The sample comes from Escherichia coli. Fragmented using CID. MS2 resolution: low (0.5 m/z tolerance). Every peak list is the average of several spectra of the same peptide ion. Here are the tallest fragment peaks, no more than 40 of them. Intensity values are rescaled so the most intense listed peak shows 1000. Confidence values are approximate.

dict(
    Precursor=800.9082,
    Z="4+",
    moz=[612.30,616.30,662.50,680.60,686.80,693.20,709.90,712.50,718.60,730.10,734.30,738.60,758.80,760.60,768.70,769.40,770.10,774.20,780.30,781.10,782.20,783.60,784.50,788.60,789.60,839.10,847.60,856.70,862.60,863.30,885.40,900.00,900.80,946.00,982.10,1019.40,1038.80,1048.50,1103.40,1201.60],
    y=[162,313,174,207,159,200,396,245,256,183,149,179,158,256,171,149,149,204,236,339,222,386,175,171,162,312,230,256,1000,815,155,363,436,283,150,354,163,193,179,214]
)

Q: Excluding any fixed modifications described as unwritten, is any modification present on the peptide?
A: None.

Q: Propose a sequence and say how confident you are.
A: YSDHIALPVEIEKREEKDGETVISWEK
Chance of being right: 99%

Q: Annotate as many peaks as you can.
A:
y15+++ 612.30
b5+ 616.30
y5+ 662.50
b18+++ 718.60
y21+++ 839.10
y7+ 862.60
y16++ 982.10
y17++ 1038.80
y9+ 1048.50
y18++ 1103.40
y20++ 1201.60

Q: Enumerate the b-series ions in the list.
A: b5 and b18.

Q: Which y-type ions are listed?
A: y5, y7, y9, y15, y16, y17, y18, y20 and y21.

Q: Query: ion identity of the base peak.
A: m/z 862.60 corresponds to y7+, i.e. the last 7 residues (TVISWEK), charge 1+.